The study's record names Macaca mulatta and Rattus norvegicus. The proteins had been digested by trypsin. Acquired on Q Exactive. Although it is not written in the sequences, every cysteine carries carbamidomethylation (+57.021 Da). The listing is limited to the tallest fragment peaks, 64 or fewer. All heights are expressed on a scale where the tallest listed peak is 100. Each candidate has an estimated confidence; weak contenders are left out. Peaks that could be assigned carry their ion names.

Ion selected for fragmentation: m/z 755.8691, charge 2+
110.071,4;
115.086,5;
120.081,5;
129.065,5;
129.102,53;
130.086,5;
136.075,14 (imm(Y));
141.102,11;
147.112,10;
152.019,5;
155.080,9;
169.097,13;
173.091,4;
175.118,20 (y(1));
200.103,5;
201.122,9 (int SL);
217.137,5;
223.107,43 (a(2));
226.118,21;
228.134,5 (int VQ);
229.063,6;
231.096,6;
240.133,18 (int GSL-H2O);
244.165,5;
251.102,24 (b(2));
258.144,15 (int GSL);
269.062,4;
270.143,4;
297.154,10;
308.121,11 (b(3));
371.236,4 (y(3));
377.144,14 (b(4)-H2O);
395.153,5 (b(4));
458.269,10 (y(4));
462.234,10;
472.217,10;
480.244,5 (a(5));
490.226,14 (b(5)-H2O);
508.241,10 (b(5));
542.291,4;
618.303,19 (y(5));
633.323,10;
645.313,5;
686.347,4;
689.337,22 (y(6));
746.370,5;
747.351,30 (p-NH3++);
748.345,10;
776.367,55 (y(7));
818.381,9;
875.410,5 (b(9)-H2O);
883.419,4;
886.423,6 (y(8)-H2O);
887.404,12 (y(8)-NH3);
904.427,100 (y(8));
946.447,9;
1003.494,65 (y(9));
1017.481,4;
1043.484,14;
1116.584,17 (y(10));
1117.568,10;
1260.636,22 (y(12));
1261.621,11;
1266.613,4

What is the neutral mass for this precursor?
1509.724 Da, the result of (m/z minus 1.00728) times 2.

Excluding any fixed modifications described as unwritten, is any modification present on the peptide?
None to report.

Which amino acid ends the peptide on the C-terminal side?
Arginine, R.

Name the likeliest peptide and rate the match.
SYGSLVQSACSPVR
Certainty: 99%
Runners-up: none close

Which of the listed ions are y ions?
y1, y3, y4, y5, y6, y7, y8, y9, y10 and y12.

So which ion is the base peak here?
The peak at m/z 904.427 is y(8): the last 8 residues (QSACSPVR), charge 1+.